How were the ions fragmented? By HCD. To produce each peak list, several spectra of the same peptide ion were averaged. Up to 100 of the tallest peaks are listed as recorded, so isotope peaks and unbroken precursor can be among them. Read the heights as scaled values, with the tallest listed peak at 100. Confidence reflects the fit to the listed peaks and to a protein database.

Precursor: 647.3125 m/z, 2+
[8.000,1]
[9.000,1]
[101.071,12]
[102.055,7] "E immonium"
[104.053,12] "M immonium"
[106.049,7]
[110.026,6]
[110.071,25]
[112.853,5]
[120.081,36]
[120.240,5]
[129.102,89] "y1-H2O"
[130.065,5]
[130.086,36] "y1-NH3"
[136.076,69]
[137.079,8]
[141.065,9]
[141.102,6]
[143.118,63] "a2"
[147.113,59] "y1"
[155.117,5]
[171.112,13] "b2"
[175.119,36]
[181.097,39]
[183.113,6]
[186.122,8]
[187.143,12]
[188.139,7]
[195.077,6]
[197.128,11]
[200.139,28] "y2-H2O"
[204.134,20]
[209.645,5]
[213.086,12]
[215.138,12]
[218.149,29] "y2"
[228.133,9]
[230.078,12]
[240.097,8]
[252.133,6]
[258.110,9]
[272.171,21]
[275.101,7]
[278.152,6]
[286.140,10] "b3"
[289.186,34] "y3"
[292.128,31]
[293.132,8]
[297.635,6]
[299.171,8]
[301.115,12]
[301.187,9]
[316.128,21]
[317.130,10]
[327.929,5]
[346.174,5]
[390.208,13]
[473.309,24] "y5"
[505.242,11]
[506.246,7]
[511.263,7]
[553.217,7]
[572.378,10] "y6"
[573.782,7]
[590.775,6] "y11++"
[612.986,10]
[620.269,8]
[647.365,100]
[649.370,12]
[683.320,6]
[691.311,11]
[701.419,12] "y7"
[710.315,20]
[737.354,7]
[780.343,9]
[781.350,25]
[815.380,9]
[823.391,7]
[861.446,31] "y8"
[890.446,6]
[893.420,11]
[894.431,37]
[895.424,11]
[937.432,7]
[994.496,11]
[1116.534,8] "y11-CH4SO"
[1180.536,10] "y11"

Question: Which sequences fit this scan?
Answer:
  IGDM(ox)C(cam)EVALAAK (0.99)

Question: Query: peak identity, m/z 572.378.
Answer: That peak, m/z 572.378, is y6: the last 6 residues (VALAAK), charge 1+.

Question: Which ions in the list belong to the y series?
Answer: y1, y2, y3, y5, y6, y7, y8 and y11.

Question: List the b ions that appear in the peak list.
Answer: b2 and b3.